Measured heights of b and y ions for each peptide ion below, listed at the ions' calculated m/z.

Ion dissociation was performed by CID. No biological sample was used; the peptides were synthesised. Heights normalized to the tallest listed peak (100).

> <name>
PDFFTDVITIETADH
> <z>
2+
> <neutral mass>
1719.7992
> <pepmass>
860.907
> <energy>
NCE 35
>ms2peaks
(271.104, 3%) "y2+"; (342.141, 5%) "y3+"; (360.155, 9%) "b3+"; (393.685, 2%) "y7++"; (443.188, 9%) "y4+"; (499.761, 3%) "y9++"; (507.224, 11%) "b4+"; (557.275, 7%) "y10++"
(572.231, 28%) "y5+"; (608.271, 13%) "b5+"; (681.333, 5%) "y12++"; (685.315, 16%) "y6+"; (723.298, 34%) "b6+"; (754.867, 14%) "y13++"; (786.363, 75%) "y7+"; (812.380, 30%) "y14++"
(822.367, 50%) "b7+"; (899.447, 57%) "y8+"; (935.451, 32%) "b8+"; (998.515, 100%) "y9+"; (1036.499, 25%) "b9+"; (1113.542, 30%) "y10+"; (1149.583, 7%) "b10+"; (1214.590, 27%) "y11+"
(1278.625, 8%) "b11+"; (1361.658, 9%) "y12+"; (1379.673, 3%) "b12+"; (1450.710, 2%) "b13+"; (1508.727, 7%) "y13+"; (1565.737, 20%) "b14+"

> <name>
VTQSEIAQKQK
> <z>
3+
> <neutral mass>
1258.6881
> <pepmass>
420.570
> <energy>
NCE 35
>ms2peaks
(138.089, 1%) "y2++"; (147.113, 1%) "y1+"; (201.123, 19%) "b2+"; (202.137, 1%) "y3++"; (358.227, 11%) "y6++"; (403.266, 5%) "y3+"; (466.264, 20%) "y8++"; (493.269, 1%) "b9++"
(530.293, 100%) "y9++"; (531.325, 68%) "y4+"; (545.257, 2%) "b5+"; (557.299, 6%) "b10++"; (580.817, 58%) "y10++"; (602.362, 2%) "y5+"

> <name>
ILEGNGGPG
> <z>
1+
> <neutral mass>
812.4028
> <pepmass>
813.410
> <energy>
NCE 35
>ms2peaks
(287.135, 5%) "y4+"; (356.218, 5%) "b3+"; (401.178, 11%) "y5+"; (413.239, 5%) "b4+"; (458.199, 43%) "y6+"; (527.282, 36%) "b5+"; (584.304, 27%) "b6+"; (587.242, 82%) "y7+"
(641.325, 100%) "b7+"; (700.326, 11%) "y8+"; (738.378, 11%) "b8+"

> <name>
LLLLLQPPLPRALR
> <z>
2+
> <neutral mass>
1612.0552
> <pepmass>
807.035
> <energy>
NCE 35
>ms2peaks
(227.175, 3%) "b2+"; (288.203, 2%) "y2+"; (340.259, 38%) "b3+"; (359.240, 5%) "y3+"; (411.769, 4%) "y7++"; (453.344, 24%) "b4+"; (460.295, 20%) "y8++"; (515.341, 4%) "y4+"
(524.325, 11%) "y9++"; (566.428, 14%) "b5+"; (580.867, 5%) "y10++"; (612.394, 13%) "y5+"; (627.918, 2%) "b11++"; (637.409, 16%) "y11++"; (663.437, 4%) "b12++"; (693.951, 26%) "y12++"
(694.486, 24%) "b6+"; (719.979, 5%) "b13++"; (725.478, 8%) "y6+"; (750.493, 13%) "y13++"; (791.539, 14%) "b7+"; (822.531, 8%) "y7+"; (888.592, 1%) "b8+"; (919.584, 100%) "y8+"
(1001.676, 4%) "b9+"; (1047.642, 19%) "y9+"; (1160.726, 9%) "y10+"; (1254.830, 4%) "b11+"; (1273.810, 3%) "y11+"; (1325.867, 3%) "b12+"; (1438.951, 27%) "b13+"

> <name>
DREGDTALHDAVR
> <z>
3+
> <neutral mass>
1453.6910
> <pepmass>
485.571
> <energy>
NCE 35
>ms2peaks
(173.116, 1%) "y3++"; (175.119, 5%) "y1+"; (272.135, 1%) "b2+"; (274.187, 2%) "y2+"; (299.159, 62%) "y5++"; (345.224, 19%) "y3+"; (355.701, 24%) "y6++"; (373.159, 3%) "b7++"
(391.219, 4%) "y7++"; (429.701, 1%) "b8++"; (441.743, 100%) "y8++"; (458.199, 6%) "b4+"; (460.251, 57%) "y4+"; (498.231, 15%) "b9++"; (527.767, 1%) "y10++"; (555.744, 9%) "b10++"
(573.226, 52%) "b5+"; (591.263, 11%) "b11++"; (592.289, 5%) "y11++"; (597.310, 57%) "y5+"; (640.797, 7%) "b12++"; (674.274, 7%) "b6+"; (710.394, 12%) "y6+"; (745.311, 33%) "b7+"
(781.432, 1%) "y7+"; (858.395, 32%) "b8+"

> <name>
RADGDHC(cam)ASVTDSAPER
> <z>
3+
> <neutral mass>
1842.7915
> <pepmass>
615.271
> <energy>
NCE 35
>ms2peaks
(304.162, 1%) "y2+"; (326.644, 11%) "b6++"; (343.172, 8%) "b3+"; (400.194, 2%) "b4+"; (401.214, 23%) "y3+"; (406.659, 51%) "b7++"; (437.717, 1%) "y8++"; (442.177, 58%) "b8++"
(472.251, 15%) "y4+"; (485.693, 47%) "b9++"; (515.221, 18%) "b5+"; (516.751, 5%) "y10++"; (535.228, 25%) "b10++"; (559.283, 44%) "y5+"; (585.751, 21%) "b11++"; (596.767, 8%) "y11++"
(643.265, 41%) "b12++"; (652.280, 26%) "b6+"; (665.296, 11%) "y12++"; (674.310, 34%) "y6+"; (686.781, 15%) "b13++"; (722.810, 18%) "y13++"; (751.320, 9%) "y14++"; (770.826, 2%) "b15++"
(775.358, 100%) "y7+"; (808.834, 1%) "y15++"; (812.310, 2%) "b7+"; (835.347, 6%) "b16++"; (844.352, 1%) "y16++"; (874.427, 25%) "y8+"; (883.348, 4%) "b8+"; (961.458, 45%) "y9+"
(1032.496, 22%) "y10+"; (1192.526, 2%) "y11+"

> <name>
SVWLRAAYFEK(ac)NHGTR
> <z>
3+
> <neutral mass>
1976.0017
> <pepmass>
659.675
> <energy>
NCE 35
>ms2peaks
(187.108, 1%) "b2+"; (235.627, 2%) "y4++"; (276.167, 3%) "y2+"; (292.649, 4%) "y5++"; (333.188, 14%) "y3+"; (357.208, 4%) "b6++"; (373.187, 10%) "b3+"; (377.701, 7%) "y6++"
(442.223, 5%) "y7++"; (470.247, 19%) "y4+"; (474.259, 6%) "b8++"; (486.271, 3%) "b4+"; (515.757, 17%) "y8++"; (584.290, 30%) "y5+"; (597.289, 40%) "y9++"; (612.314, 5%) "b10++"
(632.807, 23%) "y10++"; (642.372, 43%) "b5+"; (697.367, 7%) "b11++"; (713.409, 6%) "b6+"; (746.376, 13%) "y12++"; (754.395, 18%) "y6+"; (784.446, 18%) "b7+"; (802.918, 23%) "y13++"
(822.918, 11%) "b13++"; (851.428, 9%) "b14++"; (883.438, 19%) "y7+"; (895.958, 100%) "y14++"; (901.952, 20%) "b15++"; (945.492, 6%) "y15++"; (947.510, 25%) "b8+"; (1030.506, 11%) "y8+"
(1094.578, 5%) "b9+"; (1193.570, 2%) "y9+"; (1223.621, 10%) "b10+"; (1393.726, 3%) "b11+"; (1507.769, 4%) "b12+"

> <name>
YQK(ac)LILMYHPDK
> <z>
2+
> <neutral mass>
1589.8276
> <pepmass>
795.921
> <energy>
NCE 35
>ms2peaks
(262.140, 2%) "y2+"; (292.129, 10%) "b2+"; (359.193, 32%) "y3+"; (395.681, 7%) "y6++"; (462.235, 45%) "b3+"; (496.251, 21%) "y4+"; (508.765, 2%) "y8++"; (548.299, 1%) "b8++"
(575.319, 27%) "b4+"; (616.828, 1%) "b9++"; (650.360, 26%) "y10++"; (659.315, 31%) "y5+"; (665.355, 2%) "b10++"; (688.403, 33%) "b5+"; (714.389, 7%) "y11++"; (722.868, 7%) "b11++"
(790.355, 11%) "y6+"; (801.487, 3%) "b6+"; (903.439, 100%) "y7+"; (932.527, 16%) "b7+"; (1016.523, 69%) "y8+"; (1095.591, 21%) "b8+"; (1129.607, 58%) "y9+"; (1232.650, 48%) "b9+"
(1299.713, 50%) "y10+"; (1329.702, 2%) "b10+"; (1444.729, 7%) "b11+"

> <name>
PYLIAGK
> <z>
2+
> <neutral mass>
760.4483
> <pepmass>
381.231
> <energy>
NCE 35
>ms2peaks
(147.113, 3%) "y1+"; (204.134, 6%) "y2+"; (261.123, 37%) "b2+"; (275.171, 12%) "y3+"; (332.705, 2%) "y6++"; (374.207, 13%) "b3+"; (388.255, 15%) "y4+"; (487.292, 5%) "b4+"
(501.340, 100%) "y5+"; (558.329, 3%) "b5+"; (615.350, 3%) "b6+"; (664.403, 35%) "y6+"

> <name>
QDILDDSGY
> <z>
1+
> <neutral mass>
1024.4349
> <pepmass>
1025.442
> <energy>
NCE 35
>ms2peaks
(326.135, 5%) "y3+"; (357.177, 26%) "b3+"; (441.162, 11%) "y4+"; (470.261, 34%) "b4+"; (556.189, 30%) "y5+"; (585.288, 22%) "b5+"; (669.273, 79%) "y6+"; (700.315, 83%) "b6+"
(782.357, 44%) "y7+"; (787.347, 100%) "b7+"; (844.368, 69%) "b8+"; (897.384, 9%) "y8+"

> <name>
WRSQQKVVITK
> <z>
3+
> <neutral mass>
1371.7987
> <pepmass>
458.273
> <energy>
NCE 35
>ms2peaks
(147.113, 16%) "y1+"; (215.614, 4%) "b3++"; (230.660, 16%) "y4++"; (248.160, 33%) "y2+"; (280.194, 11%) "y5++"; (343.188, 27%) "b2+"; (344.242, 15%) "y6++"; (361.245, 25%) "y3+"
(407.720, 10%) "b6++"; (408.271, 5%) "y7++"; (430.220, 9%) "b3+"; (472.300, 2%) "y8++"; (506.788, 38%) "b8++"; (515.816, 14%) "y9++"; (558.278, 34%) "b4+"; (559.381, 100%) "y5+"
(563.330, 37%) "b9++"; (593.867, 8%) "y10++"; (613.854, 37%) "b10++"; (686.337, 66%) "b5+"; (687.476, 48%) "y6+"; (814.432, 18%) "b6+"; (815.535, 12%) "y7+"; (913.500, 4%) "b7+"
(1012.569, 2%) "b8+"

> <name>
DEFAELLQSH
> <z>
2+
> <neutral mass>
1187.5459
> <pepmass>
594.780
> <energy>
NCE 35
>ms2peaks
(243.109, 16%) "y2+"; (245.077, 29%) "b2+"; (363.693, 2%) "y6++"; (371.167, 47%) "y3+"; (392.145, 38%) "b3+"; (463.182, 41%) "b4+"; (472.745, 38%) "y8++"; (484.251, 76%) "y4+"
(537.267, 2%) "y9++"; (597.336, 3%) "y5+"; (705.309, 58%) "b6+"; (726.378, 75%) "y6+"; (797.415, 74%) "y7+"; (818.393, 100%) "b7+"; (944.484, 70%) "y8+"; (946.452, 24%) "b8+"
(1033.484, 7%) "b9+"